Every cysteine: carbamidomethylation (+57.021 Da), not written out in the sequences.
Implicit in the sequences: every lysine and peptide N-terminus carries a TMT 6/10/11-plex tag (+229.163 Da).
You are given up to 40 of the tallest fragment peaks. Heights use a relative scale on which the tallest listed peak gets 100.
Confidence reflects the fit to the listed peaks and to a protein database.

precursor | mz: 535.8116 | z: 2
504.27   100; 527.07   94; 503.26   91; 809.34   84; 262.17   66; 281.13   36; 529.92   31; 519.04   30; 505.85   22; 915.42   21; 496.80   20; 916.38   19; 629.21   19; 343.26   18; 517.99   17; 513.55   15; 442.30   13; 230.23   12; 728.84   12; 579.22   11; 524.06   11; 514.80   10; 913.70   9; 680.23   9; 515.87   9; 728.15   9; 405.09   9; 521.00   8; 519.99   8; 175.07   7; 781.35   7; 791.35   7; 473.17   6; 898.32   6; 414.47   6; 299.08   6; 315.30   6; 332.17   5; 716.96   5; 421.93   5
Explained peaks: y(1) = 175.07, y(2) = 262.17, y(5) = 629.21, y(6) = 728.15, b(1) = 343.26, b(2) = 442.30, b(3) = 579.22, b(4) = 680.23, b(5) = 809.34, b(5)-18 = 791.35, a(2) = 414.47, a(5) = 781.35, precursor-18^2+ = 527.07
Candidate sequences: {"LVHTESR": "98%"}
Modified residues: only the fixed ones
Theoretical neutral mass: 1069.6083 Da
Explained intensity: 40%
Cleavages seen: 6 of 6
Species: Paratrimastix pyriformis
Precursor neutral mass: 1069.609 Da

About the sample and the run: The sample under study is from Paratrimastix pyriformis. Recorded for this sample: material: cells; tmt channels: differential centrifugation subcellular fractions (LOPIT). The digesting enzyme was trypsin. The fragmentation method was CID, and the measurements were made on Orbitrap Fusion. Fragment m/z values are accurate only to about 0.5.